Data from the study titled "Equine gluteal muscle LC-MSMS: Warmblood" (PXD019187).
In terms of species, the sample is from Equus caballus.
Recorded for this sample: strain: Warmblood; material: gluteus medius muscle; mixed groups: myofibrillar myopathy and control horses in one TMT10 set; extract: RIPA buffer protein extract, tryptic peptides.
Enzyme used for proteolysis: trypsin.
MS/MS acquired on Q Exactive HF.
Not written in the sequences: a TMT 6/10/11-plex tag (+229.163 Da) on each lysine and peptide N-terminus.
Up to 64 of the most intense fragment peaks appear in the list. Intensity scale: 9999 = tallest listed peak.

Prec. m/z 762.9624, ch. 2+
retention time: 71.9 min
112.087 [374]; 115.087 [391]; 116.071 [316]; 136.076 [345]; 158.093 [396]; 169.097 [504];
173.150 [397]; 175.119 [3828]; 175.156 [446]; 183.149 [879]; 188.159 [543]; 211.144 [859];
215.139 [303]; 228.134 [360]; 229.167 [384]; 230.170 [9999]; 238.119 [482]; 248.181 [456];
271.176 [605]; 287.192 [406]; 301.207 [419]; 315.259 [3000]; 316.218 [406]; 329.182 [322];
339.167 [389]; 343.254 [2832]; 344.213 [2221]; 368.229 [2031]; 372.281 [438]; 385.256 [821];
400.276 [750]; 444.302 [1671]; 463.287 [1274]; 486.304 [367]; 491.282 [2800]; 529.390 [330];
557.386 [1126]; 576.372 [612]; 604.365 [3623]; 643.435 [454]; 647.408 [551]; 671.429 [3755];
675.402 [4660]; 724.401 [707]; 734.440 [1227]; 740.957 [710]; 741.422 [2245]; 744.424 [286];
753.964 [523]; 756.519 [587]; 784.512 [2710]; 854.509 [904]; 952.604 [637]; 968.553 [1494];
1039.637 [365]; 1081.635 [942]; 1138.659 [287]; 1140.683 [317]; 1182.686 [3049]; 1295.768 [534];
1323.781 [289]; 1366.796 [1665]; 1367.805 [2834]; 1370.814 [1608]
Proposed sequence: ITLNLPASTPLR (very strong)
Precursor mass error: -8.9 ppm; Bonds covered: 9 of 11; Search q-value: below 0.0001; Source protein: Ubiquitin carboxyl-terminal hydrolase 47 (USP47, F6TFK4); Organism: Equus caballus; Order not fixed by the main ion series: P6-A7, P10-L11
Peak assignments:
112.087 imm R-NH3
158.093 y1-NH3
169.097 PA internal
175.119 y1
183.149 LP-CO internal
211.144 LP internal
215.139 TL internal
228.134 LN internal
230.170 intact tag
271.176 y2-NH3
315.259 a1
329.182 TLN internal
343.254 b1
368.229 y3-NH3
385.256 y3
444.302 b2
486.304 y4
529.390 a3
557.386 b3
643.435 a4
671.429 b4
724.401 y7-NH3
741.422 y7
753.964 precursor-H2O 2+
756.519 a5
784.512 b5
854.509 y8
952.604 b7
968.553 y9
1039.637 b8
1081.635 y10
1140.683 b9
1182.686 y11